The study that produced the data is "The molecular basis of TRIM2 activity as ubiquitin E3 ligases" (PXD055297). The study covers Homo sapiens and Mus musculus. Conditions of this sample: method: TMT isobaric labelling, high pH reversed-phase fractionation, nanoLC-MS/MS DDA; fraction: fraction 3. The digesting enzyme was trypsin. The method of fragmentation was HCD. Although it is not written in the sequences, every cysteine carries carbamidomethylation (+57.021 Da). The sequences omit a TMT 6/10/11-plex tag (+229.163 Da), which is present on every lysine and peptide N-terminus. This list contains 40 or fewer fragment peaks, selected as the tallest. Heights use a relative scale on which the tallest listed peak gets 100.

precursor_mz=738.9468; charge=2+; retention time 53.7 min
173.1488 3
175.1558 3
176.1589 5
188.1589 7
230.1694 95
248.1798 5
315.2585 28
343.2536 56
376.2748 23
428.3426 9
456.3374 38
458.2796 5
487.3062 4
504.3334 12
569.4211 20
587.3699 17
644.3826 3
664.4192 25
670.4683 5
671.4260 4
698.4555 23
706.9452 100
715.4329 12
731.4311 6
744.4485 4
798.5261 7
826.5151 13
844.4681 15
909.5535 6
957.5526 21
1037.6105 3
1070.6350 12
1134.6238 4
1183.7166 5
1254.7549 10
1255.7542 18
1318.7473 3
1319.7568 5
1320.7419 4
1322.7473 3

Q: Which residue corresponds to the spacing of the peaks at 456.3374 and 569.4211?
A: The peaks are 113.0837 apart, matching leucine or isoleucine (L/I) with residue mass 113.0841.

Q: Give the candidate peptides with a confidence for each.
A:
#1 LILEQM[Oxidation]QK, almost certain, 99%

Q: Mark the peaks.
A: 230.1694 (whole tag), 315.2585 (a1), 343.2536 (b1), 376.2748 (y1), 428.3426 (a2), 456.3374 (b2), 487.3062 (y2-NH3), 504.3334 (y2), 569.4211 (b3), 587.3699 (y3-CH4SO), 706.9452 (p-CH4SO^2+), 715.4329 (y4-CH4SO), 798.5261 (a5), 826.5151 (b5), 844.4681 (y5-CH4SO), 909.5535 (b6-CH4SO), 957.5526 (y6-CH4SO), 1037.6105 (b7-CH4SO), 1070.6350 (y7-CH4SO)

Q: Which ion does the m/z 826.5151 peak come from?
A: That peak, m/z 826.5151, is b5: the first 5 residues (LILEQ), charge 1+.

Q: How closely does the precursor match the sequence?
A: Against the calculated m/z of 738.9466, the error is +0.2 ppm.

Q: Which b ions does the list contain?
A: b1, b2, b3 and b5.

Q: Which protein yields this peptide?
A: Stress-induced-phosphoprotein 1 (STIP1, P31948, Homo sapiens), residues 506 to 513; it is shared, with other genes numbering 1.